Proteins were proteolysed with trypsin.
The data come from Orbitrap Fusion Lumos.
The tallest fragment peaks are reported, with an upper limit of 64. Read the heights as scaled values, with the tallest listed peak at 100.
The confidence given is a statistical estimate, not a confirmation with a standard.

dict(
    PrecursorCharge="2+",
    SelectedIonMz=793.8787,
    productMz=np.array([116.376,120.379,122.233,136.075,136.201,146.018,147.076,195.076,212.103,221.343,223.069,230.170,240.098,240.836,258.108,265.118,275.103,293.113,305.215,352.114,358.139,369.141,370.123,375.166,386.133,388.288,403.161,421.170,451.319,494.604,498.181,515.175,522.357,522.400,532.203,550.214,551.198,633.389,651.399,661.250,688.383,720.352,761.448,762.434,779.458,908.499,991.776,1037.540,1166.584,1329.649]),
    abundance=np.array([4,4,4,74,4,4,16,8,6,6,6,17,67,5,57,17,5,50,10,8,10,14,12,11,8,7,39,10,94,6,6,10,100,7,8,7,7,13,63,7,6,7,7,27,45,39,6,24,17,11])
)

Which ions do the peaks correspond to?
451.319 y1, 522.357 y2, 651.399 y3, 779.458 y4, 908.499 y5, 1037.540 y6, 1166.584 y7, 1329.649 y8, 258.108 b2, 421.170 b3, 550.214 b4, 633.389 y3-H2O, 761.448 y4-H2O, 762.434 y4-NH3, 720.352 y9-H2O^2, 240.098 b2-H2O, 403.161 b3-H2O, 532.203 b4-H2O, 661.250 b5-H2O, 265.118 internal-YE-CO, 275.103 internal-YE-H2O, 293.113 internal-YE, 551.198 internal-YEEE, 136.075 imm Y, 305.215 intact tag

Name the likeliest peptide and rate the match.
EQYEEEQEAK(tmtpro)
Conf.: very strong

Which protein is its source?
Myosin-4 (Myh4, Q5SX39), residues 1349 to 1358 (other genes whose proteins hold it: 1).

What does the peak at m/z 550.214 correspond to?
The annotation at m/z 550.214 is b4, which stands for the first 4 residues (EQYE), charge 1+.